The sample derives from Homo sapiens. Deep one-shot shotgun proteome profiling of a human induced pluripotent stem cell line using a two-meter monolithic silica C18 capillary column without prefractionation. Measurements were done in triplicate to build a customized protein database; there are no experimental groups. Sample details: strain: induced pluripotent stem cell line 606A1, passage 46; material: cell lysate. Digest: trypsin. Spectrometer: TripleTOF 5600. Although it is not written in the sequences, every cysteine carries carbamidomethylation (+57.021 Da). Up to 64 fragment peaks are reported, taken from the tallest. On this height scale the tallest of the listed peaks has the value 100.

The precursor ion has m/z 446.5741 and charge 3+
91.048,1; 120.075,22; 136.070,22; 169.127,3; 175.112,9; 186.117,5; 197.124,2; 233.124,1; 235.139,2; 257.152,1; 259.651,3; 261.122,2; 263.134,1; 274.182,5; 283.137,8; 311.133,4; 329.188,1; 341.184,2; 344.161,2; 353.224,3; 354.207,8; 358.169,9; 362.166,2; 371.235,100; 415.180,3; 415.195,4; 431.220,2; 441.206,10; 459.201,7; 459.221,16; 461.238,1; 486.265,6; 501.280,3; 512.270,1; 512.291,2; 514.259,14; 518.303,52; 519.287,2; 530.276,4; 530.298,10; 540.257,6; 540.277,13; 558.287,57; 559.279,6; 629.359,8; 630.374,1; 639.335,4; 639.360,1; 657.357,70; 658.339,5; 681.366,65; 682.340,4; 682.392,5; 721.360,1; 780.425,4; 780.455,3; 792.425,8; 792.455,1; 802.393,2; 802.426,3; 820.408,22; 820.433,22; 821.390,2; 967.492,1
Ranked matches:
- PPYTVVYFPVR, probability 99%
Modifications: none | Monoisotopic mass: 1336.7180 Da | Matched intensity: 70% | Cleavages seen: 7 of 10 | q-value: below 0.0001 | Observed mass: 1336.700 Da | Order not shown by the fragments: P1-Y3, V10-R11
Fragment annotation: 259.651 is y4(2+), 261.122 is int(PY), 263.134 is int(VY), 274.182 is y2, 341.184 is y5(2+), 353.224 is y3-H2O, 354.207 is y3-NH3, 358.169 is b3, 362.166 is int(PYT), 371.235 is y3, 441.206 is b4-H2O, 459.221 is b4, 461.238 is int(PYTV), 501.280 is y4-NH3, 518.303 is y4, 540.277 is b5-H2O, 558.287 is b5, 629.359 is a6, 639.360 is b6-H2O, 657.357 is b6, 681.366 is y5, 780.455 is y6, 792.425 is a7, 802.426 is b7-H2O, 820.433 is b7, 967.492 is b8